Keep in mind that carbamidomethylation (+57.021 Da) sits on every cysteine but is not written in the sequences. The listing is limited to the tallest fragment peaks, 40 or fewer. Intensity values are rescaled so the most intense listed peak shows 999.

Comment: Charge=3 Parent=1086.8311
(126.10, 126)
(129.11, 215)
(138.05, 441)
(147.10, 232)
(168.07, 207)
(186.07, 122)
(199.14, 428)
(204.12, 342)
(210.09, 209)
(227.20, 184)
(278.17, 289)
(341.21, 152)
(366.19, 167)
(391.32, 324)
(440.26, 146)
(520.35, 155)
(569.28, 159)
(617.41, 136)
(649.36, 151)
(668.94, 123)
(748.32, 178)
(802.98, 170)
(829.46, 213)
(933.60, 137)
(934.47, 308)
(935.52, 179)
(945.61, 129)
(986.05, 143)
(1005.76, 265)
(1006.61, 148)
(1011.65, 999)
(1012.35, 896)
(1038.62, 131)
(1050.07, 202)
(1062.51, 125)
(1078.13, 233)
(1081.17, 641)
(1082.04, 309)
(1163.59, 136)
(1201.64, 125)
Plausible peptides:
1. ILPHRPDNEESCNSSEDESKWVEELMK [0.99]
Modified residues: only the fixed ones
Precursor error: +3.4 ppm
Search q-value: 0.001
Measured neutral mass: 3257.471 Da
Fragment ions:
129.11,y1-H2O
147.10,y1
199.14,a2
227.20,b2
278.17,y2
391.32,y3
520.35,y4
617.41,b5
649.36,y5
748.32,y6
829.46,b7
933.60,b16++ or y23+++
934.47,y7
935.52,y7 M+1
986.05,y16++
1011.65,y25+++
1062.51,y8
1081.17,prec-H2O+++
1201.64,b10

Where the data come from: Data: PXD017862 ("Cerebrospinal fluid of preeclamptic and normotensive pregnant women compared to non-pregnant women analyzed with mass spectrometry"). The sample under study is from Homo sapiens. Sample details: material: cerebrospinal fluid; clinical group: non-pregnant. Digestion was done with trypsin. The fragmentation method was HCD, and the measurements were made on Orbitrap Fusion Lumos. Expect fragment mass errors of up to 0.5 m/z.